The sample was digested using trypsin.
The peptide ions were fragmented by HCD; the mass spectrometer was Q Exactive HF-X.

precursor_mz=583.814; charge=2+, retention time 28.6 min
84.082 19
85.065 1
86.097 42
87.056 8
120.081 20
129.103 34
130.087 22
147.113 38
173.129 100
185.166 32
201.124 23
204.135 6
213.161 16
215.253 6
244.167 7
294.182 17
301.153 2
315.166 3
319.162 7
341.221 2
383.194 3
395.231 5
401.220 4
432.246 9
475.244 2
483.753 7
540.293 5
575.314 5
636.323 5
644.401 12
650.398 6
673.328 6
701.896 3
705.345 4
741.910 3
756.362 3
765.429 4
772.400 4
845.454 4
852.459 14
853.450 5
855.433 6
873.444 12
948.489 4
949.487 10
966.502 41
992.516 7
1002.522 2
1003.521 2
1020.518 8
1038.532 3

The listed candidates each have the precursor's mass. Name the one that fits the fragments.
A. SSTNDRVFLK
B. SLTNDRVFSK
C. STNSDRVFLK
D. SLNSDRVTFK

Which one? D, SLNSDRVTFK. Matches (b and y ions) = 3 for A, 6 for B, 3 for C and 15 for D.

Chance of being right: 99%
Fragment assignments: 173.129 [a(2)]; 86.097 [Imm-L/I]; 966.502 [y(8)]; 147.113 [y(1)]; 129.103 [y(1)-H2O]; 201.124 [b(2)]; 130.087 [y(1)-NH3]; 120.081 [Imm-F]; 84.082 [Imm-K-NH3]; 294.182 [y(2)]; 852.459 [y(7)]; 873.444 [b(8)]; 949.487 [y(8)-NH3]; 87.056 [Imm-N]; 1020.518 [b(9)]; 483.753 [y(8)++]; 992.516 [a(9)]; 650.398 [y(5)]; 855.433 [b(8)-H2O]; 673.328 [b(6)]; 540.293 [y(9)++]; 395.231 [y(3)]; 765.429 [y(6)]; 948.489 [y(8)-H2O]; 772.400 [b(7)]; 845.454 [a(8)]; 315.166 [b(3)]; 475.244 [y(8)-NH3++]